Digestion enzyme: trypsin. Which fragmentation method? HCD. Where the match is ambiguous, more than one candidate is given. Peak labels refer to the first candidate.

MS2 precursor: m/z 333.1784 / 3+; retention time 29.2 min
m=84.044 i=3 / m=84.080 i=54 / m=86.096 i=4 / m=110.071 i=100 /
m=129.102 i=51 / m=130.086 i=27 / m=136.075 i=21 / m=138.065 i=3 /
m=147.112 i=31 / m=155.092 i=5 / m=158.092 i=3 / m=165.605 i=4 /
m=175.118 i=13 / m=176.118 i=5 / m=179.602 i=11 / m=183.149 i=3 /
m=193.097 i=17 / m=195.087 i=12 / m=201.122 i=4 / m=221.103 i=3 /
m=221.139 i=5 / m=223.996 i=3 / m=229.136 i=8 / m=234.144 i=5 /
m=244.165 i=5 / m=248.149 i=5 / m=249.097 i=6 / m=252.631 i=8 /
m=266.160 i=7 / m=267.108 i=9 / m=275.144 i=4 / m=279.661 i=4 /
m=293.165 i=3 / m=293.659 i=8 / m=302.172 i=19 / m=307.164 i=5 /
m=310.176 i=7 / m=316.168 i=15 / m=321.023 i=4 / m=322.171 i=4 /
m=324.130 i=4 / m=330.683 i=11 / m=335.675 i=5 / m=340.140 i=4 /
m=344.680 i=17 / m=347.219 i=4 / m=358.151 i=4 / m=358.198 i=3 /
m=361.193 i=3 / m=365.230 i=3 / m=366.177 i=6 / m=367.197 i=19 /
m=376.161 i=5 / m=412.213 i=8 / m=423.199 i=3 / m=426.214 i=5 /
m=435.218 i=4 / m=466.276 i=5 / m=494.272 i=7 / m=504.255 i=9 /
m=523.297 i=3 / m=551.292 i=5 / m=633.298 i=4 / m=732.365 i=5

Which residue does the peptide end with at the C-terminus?
Residue: lysine (K).

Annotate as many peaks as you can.
m/z 110.071: immonium H
m/z 84.080: immonium K-NH3
m/z 129.102: y1-H2O
m/z 147.112: y1
m/z 130.086: y1-NH3
m/z 136.075: immonium Y
m/z 367.197: y3
m/z 344.680: b6++
m/z 316.168: b5++
m/z 195.087: internal HG
m/z 504.255: y4
m/z 267.108: internal EH
m/z 252.631: y4++
m/z 266.160: b2
m/z 494.272: b4
m/z 310.176: y2
m/z 249.097: internal EH-H2O
m/z 366.177: internal VEH
m/z 732.365: y6
m/z 426.214: b7++
m/z 466.276: a4
m/z 248.149: b2-H2O
m/z 307.164: b5-H2O++
m/z 335.675: b6-H2O++
m/z 358.151: internal HGY
m/z 324.130: internal EHG
m/z 347.219: b3-H2O
m/z 633.298: y5
m/z 84.044: immonium E-H2O
m/z 423.199: internal VEHG
m/z 365.230: b3

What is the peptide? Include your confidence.
HKVEHGYK (confident, 99%)

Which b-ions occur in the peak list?
b2, b3, b4, b5, b6 and b7.